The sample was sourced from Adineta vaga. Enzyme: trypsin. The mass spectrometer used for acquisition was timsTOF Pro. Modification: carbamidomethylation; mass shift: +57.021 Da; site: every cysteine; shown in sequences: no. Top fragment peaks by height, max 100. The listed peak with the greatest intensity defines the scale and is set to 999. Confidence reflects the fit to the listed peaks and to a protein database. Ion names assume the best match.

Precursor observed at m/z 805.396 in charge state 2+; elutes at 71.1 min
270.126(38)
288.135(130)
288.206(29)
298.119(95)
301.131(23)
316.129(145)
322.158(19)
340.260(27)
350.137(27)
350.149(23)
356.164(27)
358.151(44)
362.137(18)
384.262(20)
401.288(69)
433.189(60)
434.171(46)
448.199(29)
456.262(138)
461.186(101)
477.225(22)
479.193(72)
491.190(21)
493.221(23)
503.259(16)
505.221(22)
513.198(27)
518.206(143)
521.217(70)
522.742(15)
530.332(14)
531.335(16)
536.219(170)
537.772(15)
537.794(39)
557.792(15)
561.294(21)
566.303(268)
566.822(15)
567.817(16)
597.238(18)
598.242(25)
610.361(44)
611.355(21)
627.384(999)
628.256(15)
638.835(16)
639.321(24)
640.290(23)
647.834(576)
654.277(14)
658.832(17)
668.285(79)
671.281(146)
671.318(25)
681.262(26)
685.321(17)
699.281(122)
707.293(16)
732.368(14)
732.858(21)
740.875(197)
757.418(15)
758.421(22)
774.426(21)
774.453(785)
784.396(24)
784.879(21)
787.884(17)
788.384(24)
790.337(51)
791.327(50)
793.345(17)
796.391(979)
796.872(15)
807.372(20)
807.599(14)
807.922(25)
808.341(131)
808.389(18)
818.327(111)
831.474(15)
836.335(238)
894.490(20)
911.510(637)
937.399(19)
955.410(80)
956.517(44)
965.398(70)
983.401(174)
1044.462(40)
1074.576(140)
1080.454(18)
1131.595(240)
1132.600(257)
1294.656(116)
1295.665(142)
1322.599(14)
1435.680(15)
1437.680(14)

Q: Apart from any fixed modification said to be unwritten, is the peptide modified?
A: Modifications to report: none.

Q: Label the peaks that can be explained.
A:
288.206,y2
401.288,y3
530.332,y4
627.384,y5
774.453,y6
911.510,y7
456.262,y7(2+)
1074.576,y8
537.794,y8(2+)
1131.595,y9
566.303,y9(2+)
1294.656,y10
647.834,y10(2+)
740.875,y11(2+)
316.129,b2
479.193,b3
536.219,b4
699.281,b5
836.335,b6
983.401,b7
1080.454,b8
1322.599,b10
1435.680,b11
384.262,y3-NH3
610.361,y5-NH3
757.418,y6-NH3
894.490,y7-NH3
557.792,y9-NH3(2+)
638.835,y10-H2O(2+)
639.321,y10-NH3(2+)
732.368,y11-NH3(2+)
298.119,b2-H2O
461.186,b3-H2O
518.206,b4-H2O
681.262,b5-H2O
818.327,b6-H2O
965.398,b7-H2O
288.135,a2
671.281,a5
808.341,a6
955.410,a7
796.391,precursor-H2O(2+)
796.872,precursor-NH3(2+)
301.131,internal-YH
322.158,internal-WY-CO
350.149,internal-WY
358.151,internal-GYH
448.199,internal-YHF
505.221,internal-GYHF
521.217,internal-YGYH
1132.600,y9 13C
1295.665,y10 13C

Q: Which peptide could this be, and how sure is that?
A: EWYGYHFPELIR
Conf.: secure

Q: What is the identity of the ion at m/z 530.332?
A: m/z 530.332 is identified as y4, representing the last 4 residues (ELIR), charge 1+.